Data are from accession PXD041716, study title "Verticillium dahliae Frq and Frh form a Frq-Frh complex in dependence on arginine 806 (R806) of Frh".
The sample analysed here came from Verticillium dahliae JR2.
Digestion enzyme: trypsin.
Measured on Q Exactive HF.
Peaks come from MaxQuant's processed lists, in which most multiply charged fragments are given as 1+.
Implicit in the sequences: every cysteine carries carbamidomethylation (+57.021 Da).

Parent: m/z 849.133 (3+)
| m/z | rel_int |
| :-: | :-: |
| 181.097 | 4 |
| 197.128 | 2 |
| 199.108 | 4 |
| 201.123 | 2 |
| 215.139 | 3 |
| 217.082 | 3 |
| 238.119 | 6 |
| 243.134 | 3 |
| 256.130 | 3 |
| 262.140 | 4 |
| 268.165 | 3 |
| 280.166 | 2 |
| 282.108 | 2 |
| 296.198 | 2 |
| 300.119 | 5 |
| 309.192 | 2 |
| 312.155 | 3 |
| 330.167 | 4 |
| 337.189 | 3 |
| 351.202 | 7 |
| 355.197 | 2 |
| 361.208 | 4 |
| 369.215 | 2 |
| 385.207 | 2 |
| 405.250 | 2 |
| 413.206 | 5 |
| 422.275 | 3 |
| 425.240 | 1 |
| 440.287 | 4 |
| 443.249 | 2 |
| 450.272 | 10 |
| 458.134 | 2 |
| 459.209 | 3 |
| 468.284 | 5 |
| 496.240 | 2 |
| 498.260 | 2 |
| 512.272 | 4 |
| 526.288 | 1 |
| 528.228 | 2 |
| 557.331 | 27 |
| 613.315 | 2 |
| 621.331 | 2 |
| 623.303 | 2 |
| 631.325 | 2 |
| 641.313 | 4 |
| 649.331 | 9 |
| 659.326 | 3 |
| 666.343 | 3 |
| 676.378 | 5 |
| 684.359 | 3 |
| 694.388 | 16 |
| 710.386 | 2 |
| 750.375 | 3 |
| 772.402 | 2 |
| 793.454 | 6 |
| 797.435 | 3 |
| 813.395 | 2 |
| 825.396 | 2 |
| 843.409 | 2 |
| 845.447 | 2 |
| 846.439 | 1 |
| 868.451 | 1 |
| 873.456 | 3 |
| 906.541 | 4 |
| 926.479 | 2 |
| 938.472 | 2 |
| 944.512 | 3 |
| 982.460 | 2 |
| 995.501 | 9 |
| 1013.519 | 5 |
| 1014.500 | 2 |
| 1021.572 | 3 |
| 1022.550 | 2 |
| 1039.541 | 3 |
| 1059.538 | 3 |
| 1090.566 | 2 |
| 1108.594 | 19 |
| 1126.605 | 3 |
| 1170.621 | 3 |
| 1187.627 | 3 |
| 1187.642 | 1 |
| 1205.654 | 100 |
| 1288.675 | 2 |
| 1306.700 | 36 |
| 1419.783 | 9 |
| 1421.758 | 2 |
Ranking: {"LGPTVSELESLLTPSDLVHPVVDK": "confident, 99%"}
PTMs: none
Explained intensity: 83%
Cleavages seen: 18 of 23
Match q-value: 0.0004
Stretches of unproven order: L1-P3, S6-E7, P20-V21, D23-K24
Fragment ions: 1205.65: y11, 1306.70: y12, 557.33: y5, 1108.59: y10, 694.39: y6, 450.27: b5-H2O, 649.33: internal PSDLVH, 995.50: b10-H2O, 1419.78: y13, 351.20: b4-H2O, 238.12: internal GPT-H2O, 793.45: y7, 1013.52: b10, 413.21: internal PSDL, 300.12: internal PSD, 468.28: b5, 676.38: y6-H2O, 330.17: internal SEL, 262.14: y2, 512.27: internal PSDLV, 361.21: y3, 906.54: y8, 181.10: internal PT-H2O, 440.29: a5, 199.11: internal PT, 1021.57: y9, 666.34: b7-H2O, 256.13: internal GPT, 1126.61: b11, 797.44: b8, 268.17: b3, 1039.54: y19++, 312.16: internal SEL-H2O, 243.13: internal EL, 217.08: internal SE, 459.21: internal SELE, 215.14: internal LT, 684.36: b7, 201.12: internal TV, 385.21: internal PTVS, 926.48: b9, 355.20: internal GPTV, 1288.68: y12-H2O, 710.39: y13++, 197.13: internal PV, 443.25: y4-NH3, 282.11: internal PSD-H2O, 296.20: internal PVV, 369.22: b4, 1187.64: y11-H2O